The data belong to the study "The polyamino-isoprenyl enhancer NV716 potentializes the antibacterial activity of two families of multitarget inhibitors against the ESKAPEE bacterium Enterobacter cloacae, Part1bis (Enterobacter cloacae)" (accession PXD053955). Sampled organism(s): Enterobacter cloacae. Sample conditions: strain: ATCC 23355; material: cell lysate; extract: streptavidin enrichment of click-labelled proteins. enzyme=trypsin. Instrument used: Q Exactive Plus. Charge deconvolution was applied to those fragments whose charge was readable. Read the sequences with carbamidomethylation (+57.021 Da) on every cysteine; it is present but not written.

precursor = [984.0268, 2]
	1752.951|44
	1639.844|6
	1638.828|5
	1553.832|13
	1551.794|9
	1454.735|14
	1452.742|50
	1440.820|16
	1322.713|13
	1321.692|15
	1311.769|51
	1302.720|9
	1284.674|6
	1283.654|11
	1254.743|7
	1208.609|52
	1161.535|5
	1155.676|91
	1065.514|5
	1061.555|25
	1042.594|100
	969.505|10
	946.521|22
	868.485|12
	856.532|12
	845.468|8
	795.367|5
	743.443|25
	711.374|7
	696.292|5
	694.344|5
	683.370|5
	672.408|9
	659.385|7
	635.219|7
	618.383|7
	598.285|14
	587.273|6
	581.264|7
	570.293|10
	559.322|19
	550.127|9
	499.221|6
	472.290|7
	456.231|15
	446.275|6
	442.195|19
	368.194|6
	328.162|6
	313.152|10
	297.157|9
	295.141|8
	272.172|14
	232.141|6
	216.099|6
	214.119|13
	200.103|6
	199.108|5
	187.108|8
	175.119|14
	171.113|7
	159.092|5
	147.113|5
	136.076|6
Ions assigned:
mz,ion
175.119,y1
272.172,y2
472.290,y4
559.322,y5
672.408,y6
743.443,y7
856.532,y8
1042.594,y10
1155.676,y11
1254.743,y12
1311.769,y13
1440.820,y14
1752.951,y17
696.292,b7-NH3
187.108,a2
171.113,internal-LG
199.108,internal-PT
216.099,internal-TN
295.141,internal-PTN-H2O
313.152,internal-PTN
442.195,internal-PTNE
499.221,internal-PTNEG
598.285,internal-PTNEGV
Possible sequences:
1) DVPTNEGVLGEIALSSLPR | very high
Mods: none | Formula: C85H143N23O30 | Monoisotopic mass: 1966.0371 Da | Precursor error: +1.0 ppm | Backbone bonds with an ion: 13 of 18 | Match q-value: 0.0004 | Measured neutral mass: 1966.039 Da